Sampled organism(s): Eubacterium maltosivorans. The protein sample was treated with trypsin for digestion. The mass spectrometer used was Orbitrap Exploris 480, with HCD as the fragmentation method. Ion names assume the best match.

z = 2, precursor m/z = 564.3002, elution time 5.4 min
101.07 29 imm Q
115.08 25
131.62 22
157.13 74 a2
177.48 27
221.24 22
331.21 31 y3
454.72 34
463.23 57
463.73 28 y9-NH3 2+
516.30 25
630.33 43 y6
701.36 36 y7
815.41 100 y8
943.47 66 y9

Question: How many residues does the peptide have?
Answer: 11 residues.

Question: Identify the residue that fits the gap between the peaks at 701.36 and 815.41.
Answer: The peaks are 114.05 apart, matching asparagine (N) with residue mass 114.04.

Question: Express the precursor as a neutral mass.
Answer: 1126.586 Da, which is the difference m/z − 1.00728 multiplied by 2.

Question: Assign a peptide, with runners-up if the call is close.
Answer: AIQNANNAGVR
Conf.: 0.99
Alternative assignments: nothing close

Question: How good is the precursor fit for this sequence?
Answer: Against the calculated m/z of 564.2994, the error is +1.4 ppm.

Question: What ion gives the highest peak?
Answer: You are looking at y8 at m/z 815.41, which corresponds to the last 8 residues (NANNAGVR), charge 1+.

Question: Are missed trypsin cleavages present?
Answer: There are none.

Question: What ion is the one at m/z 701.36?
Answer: m/z: 701.36 | Ion: y7 | Description: the last 7 residues (ANNAGVR), charge 1+